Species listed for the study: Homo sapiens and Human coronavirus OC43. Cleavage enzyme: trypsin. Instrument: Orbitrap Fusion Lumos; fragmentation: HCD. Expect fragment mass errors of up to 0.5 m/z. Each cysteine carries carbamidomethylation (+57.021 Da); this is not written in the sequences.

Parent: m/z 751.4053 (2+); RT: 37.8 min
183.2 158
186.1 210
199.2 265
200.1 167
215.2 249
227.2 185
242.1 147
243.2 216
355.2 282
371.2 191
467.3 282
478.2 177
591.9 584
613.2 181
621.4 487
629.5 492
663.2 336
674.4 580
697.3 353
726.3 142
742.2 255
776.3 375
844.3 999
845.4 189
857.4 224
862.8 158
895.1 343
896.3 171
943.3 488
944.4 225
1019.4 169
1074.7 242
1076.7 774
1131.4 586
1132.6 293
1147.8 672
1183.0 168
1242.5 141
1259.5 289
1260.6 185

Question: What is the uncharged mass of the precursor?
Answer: Take the m/z, subtract 1.00728, multiply what remains by 2, and you get 1500.796 Da.

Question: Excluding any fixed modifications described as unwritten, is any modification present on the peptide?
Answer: None.

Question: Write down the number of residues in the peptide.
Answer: 15 amino acid residues.

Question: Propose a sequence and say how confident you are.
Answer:
1. LLQAGGSVLGQAMEK (very high)

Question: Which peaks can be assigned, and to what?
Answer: [(478.2, "y4"), (663.2, "y6"), (776.3, "y7"), (1019.4, "y10"), (1076.7, "y11"), (1147.8, "y12"), (227.2, "b2"), (355.2, "b3"), (726.3, "b8"), (857.4, "y8-H2O"), (629.5, "y13-H2O 2+"), (199.2, "a2"), (742.2, "precursor-H2O 2+")]

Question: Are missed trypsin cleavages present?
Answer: No missed cleavages.

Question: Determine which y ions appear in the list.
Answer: y4, y6, y7, y10, y11 and y12.